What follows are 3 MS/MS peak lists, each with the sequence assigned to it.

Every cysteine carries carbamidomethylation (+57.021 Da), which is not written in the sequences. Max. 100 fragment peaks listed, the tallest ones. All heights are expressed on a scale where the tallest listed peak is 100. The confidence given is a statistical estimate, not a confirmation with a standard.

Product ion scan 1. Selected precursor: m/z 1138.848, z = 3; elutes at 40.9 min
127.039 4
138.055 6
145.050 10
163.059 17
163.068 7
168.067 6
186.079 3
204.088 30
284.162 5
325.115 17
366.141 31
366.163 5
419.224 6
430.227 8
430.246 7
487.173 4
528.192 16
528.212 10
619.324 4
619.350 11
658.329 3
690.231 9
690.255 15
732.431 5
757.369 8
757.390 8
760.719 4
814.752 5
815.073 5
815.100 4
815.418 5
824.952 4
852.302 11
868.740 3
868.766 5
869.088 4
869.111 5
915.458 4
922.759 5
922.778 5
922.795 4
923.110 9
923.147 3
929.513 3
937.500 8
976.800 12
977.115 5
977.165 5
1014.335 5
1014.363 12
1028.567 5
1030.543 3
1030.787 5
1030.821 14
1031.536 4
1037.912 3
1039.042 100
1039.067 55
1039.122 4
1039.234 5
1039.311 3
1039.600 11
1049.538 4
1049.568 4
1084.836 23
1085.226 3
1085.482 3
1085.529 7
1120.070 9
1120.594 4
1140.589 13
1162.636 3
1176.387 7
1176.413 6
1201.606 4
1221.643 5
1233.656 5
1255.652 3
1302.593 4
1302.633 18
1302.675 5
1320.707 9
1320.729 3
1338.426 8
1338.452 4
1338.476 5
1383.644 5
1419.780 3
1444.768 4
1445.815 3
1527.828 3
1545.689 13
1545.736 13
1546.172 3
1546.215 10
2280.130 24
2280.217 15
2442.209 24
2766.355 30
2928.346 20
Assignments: 419.22 y5, 619.35 y7, 732.43 y8, 1444.77 y15, 430.23 b4, 658.33 b6, 757.39 b7, 915.46 b9, 1255.65 b12, 284.16 b3-H2O, 138.06 ox HexNAc fragment, 168.07 ox HexNAc-2H2O, 186.08 ox HexNAc-H2O, 204.09 ox HexNAc, 366.14 ox HexHexNAc, 528.19 ox Hex2HexNAc, 760.72 Y2+++, 814.75 Y3+++, 868.77 Y4+++, 922.78 Y5+++, 937.50 Y0++, 1039.04 Y1++, 1140.59 Y2++, 1302.63 Y4++, 1383.64 Y5++, 2280.13 Y2, 2442.21 Y3, 2766.36 Y5, 923.11 Y5+++ isotope
First choice: TSLQPMVSALN(+1540.53)ISLGGTGK
ID confidence: 0.90
Also possible: none found

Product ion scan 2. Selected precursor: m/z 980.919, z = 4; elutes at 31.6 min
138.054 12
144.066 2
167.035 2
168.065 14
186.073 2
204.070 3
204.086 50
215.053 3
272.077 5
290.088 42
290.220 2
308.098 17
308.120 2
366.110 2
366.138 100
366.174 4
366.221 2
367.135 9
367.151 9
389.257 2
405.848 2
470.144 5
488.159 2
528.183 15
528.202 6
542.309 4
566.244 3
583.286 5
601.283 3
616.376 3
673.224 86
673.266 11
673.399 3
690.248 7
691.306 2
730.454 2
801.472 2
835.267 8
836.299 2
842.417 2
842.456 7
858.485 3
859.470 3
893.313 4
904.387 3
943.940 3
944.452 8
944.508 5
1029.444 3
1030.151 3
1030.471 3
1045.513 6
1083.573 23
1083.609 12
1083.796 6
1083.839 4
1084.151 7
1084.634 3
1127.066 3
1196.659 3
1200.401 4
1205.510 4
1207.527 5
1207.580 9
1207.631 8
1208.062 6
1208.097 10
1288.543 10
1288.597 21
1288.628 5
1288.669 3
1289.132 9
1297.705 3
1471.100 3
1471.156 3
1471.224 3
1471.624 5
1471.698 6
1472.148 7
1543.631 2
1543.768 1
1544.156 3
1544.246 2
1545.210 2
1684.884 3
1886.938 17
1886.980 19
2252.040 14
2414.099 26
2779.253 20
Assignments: 389.26 y3, 616.38 y5, 801.47 y7, 858.49 y8, 1083.57 y11, 542.31 y11++, 1196.66 y12, 1297.71 y13, 601.28 b7, 583.29 b7-H2O, 138.05 ox HexNAc fragment, 144.07 ox HexNAc fragment, 168.07 ox HexNAc-2H2O, 186.07 ox HexNAc-H2O, 204.09 ox HexNAc, 290.09 ox NeuGc-H2O, 308.10 ox NeuGc, 366.14 ox HexHexNAc, 528.18 ox Hex2HexNAc, 842.46 Y0++, 1045.51 Y2++, 1207.58 Y4++, 1288.60 Y5++, 1886.94 Y1, 2414.10 Y4
First choice: N(+2236.76)GSGATLPGAGANVQTLR
ID confidence: 0.90
Also possible: none found

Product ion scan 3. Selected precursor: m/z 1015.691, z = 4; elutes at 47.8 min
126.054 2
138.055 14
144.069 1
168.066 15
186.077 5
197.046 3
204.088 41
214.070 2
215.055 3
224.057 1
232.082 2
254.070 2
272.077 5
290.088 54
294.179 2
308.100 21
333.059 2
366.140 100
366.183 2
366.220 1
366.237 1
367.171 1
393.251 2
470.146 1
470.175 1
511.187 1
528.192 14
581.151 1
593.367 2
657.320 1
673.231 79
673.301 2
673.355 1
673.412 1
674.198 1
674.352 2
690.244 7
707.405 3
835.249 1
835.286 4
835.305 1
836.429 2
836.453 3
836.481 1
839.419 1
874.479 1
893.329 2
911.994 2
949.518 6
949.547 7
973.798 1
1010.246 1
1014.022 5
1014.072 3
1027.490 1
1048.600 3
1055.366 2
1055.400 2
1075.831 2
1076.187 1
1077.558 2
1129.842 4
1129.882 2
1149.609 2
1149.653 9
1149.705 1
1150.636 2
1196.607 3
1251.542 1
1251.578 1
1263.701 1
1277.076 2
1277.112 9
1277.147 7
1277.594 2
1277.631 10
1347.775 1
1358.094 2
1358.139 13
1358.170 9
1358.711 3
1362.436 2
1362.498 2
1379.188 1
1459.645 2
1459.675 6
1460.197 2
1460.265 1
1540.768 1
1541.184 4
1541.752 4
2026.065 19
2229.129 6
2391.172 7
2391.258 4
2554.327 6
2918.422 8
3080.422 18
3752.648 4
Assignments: 294.18 y2, 393.25 y3, 593.37 y5, 707.41 y6, 836.45 y7, 949.55 y8, 1048.60 y9, 1149.65 y10, 674.35 b6, 874.48 b8, 657.32 b6-NH3, 138.06 ox HexNAc fragment, 168.07 ox HexNAc-2H2O, 186.08 ox HexNAc-H2O, 204.09 ox HexNAc, 290.09 ox NeuGc-H2O, 308.10 ox NeuGc, 366.14 ox HexHexNAc, 528.19 ox Hex2HexNAc, 911.99 Y0++, 1277.15 Y4++, 1358.17 Y5++, 2026.07 Y1, 2229.13 Y2, 2391.17 Y3
First choice: AFVEN(+2236.76)ITVLENSLVFK
ID confidence: 0.90
Also possible: none found

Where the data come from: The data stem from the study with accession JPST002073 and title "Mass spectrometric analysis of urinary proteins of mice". Taxon: Mus musculus. The study identifies urinary proteins that rise when proximal tubular endocytic uptake via megalin is lost. Urine from conditional megalin knockout mice was compared with control mice, and urine from cilastatin-treated C57BL/6J mice with vehicle-treated mice, with four mice per group and two injections per sample. The protease here was trypsin. For these measurements the instrument was TripleTOF 5600.